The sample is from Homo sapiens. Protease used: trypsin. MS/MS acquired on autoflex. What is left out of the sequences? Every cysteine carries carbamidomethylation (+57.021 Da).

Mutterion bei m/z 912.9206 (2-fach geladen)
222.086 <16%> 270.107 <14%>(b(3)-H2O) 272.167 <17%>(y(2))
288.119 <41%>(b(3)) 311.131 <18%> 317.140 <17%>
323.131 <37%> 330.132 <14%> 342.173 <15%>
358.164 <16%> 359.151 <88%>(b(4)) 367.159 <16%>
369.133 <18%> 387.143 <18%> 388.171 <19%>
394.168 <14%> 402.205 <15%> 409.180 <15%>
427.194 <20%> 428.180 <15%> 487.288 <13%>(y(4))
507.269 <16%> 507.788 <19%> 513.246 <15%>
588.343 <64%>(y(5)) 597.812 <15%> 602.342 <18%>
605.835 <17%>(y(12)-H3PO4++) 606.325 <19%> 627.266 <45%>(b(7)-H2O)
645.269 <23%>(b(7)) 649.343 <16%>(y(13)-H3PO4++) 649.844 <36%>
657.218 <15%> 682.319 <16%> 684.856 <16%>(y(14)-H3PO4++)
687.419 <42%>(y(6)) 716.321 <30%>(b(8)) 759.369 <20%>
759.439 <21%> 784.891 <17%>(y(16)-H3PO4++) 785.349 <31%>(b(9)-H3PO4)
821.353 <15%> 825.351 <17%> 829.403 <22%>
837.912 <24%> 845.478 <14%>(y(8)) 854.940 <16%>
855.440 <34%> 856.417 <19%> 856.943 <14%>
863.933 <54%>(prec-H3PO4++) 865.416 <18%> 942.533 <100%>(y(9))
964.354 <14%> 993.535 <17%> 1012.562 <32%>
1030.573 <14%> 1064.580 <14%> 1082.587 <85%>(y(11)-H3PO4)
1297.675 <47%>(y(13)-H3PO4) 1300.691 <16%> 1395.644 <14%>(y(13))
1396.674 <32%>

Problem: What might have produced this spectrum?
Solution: ASEAASQAS(+79.97)PSAVTSKPR (confident, 99%)